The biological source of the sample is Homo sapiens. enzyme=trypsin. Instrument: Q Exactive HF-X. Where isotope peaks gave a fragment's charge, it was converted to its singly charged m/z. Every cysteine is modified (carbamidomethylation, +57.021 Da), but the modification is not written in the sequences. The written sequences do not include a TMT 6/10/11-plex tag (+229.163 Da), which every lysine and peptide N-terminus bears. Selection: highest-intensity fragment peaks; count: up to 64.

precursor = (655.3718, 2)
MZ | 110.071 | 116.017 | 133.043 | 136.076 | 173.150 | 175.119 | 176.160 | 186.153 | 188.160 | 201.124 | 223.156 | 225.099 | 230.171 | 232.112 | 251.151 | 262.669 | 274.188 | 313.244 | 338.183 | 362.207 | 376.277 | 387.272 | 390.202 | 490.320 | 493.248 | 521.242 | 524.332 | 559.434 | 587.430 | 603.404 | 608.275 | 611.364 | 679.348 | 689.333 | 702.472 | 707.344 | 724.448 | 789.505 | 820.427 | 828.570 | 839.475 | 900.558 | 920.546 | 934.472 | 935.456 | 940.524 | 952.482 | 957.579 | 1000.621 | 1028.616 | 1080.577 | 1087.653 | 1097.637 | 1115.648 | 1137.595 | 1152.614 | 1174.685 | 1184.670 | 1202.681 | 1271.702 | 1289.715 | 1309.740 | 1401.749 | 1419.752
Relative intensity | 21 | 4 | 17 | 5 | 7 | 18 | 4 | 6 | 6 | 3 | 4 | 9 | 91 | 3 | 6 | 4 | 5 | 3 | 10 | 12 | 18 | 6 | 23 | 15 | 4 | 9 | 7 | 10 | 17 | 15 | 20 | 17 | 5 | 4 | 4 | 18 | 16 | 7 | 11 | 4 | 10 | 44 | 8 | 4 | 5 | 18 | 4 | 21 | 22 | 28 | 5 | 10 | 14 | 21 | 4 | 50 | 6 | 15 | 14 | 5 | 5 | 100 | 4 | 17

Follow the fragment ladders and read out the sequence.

The precursor's neutral mass is 1308.729 Da, given m/z 655.3718 and charge 2+.

Reading the y ions from the C-terminus, with water plus a proton (19.018) as the start:
y1 376.277: +357.259 = K(+229.16)
y2 490.320: +114.043 = N
y3 603.404: +113.084 = L/I
y4 702.472: +99.068 = V
y5 789.505: +87.033 = S
y6 920.546: +131.041 = M
Intact peptide (MH+) less the final y ion: 389.19 = C(+57.02) with the terminal +229.16

Start at 1.007 (a proton) and follow the b series from the N-terminus:
b1 390.202: +389.195 = C(+57.02) with the terminal +229.16
b2 521.242: +131.040 = M
b3 608.275: +87.033 = S
b4 707.344: +99.069 = V
b5 820.427: +113.083 = L/I
b6 934.472: +114.045 = N
Mass difference, last b ion to MH+ minus H2O: 357.25 = K(+229.16)

Matched peptide: CMSVLNK. Calculated mass: 1308.730 Da. The masses do not tell L from I, so that choice is not read from the ladders.

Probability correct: 99%
Ion assignments: 133.04 is immonium C(cam) | 230.17 is cleaved tag | 362.21 is a1 | 376.28 is y1 | 390.20 is b1 | 490.32 is y2 | 493.25 is a2 | 521.24 is b2 | 603.40 is y3 | 608.28 is b3 | 679.35 is a4 | 689.33 is b4-H2O | 702.47 is y4 | 707.34 is b4 | 789.51 is y5 | 820.43 is b5 | 920.55 is y6 | 934.47 is b6 | 1309.74 is p